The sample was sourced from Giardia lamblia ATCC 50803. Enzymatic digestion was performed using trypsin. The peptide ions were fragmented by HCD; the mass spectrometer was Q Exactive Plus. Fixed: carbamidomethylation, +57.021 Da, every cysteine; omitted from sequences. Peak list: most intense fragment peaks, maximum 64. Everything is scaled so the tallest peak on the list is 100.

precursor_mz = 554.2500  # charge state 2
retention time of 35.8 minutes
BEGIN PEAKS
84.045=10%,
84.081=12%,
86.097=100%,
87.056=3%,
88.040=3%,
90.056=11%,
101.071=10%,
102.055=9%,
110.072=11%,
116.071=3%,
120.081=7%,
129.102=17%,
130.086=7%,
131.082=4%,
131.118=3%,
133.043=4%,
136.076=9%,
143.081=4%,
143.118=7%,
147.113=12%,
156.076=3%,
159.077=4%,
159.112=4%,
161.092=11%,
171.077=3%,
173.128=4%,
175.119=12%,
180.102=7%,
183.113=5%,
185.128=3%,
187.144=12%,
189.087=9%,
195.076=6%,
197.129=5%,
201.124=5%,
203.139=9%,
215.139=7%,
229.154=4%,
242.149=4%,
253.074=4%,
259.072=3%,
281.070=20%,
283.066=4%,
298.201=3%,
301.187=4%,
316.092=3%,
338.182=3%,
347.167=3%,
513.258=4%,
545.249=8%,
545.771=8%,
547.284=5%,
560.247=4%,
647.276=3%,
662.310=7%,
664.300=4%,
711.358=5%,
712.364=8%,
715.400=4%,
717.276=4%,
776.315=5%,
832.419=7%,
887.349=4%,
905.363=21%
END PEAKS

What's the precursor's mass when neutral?
1106.485 Da, found by subtracting 1.00728 from the m/z and multiplying the difference by 2.

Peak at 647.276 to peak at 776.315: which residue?
That is a gap of 129.039, so it matches glutamate (E) (residue mass 129.043).

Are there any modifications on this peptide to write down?
No, none.

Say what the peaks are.
y1 +A	90.056
y2 +L	203.139
b2 +TS	189.087
b5 +SFH	560.247
b6 +S	647.276
b7 +E	776.315
b8 +E	905.363
y2-H2O	185.128
b2-H2O	171.077
b8-H2O	887.349
a2	161.092
p-H2O++	545.249
immonium E-H2O	84.045
immonium L/I	86.097
immonium E	102.055
immonium H	110.072
immonium F	120.081

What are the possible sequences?
TSSFHSEELA [confident, 99%]

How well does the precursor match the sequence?
Computed m/z 554.2513, giving -2.3 ppm error.

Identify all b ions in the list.
b2, b5, b6, b7 and b8.

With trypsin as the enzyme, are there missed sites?
None present.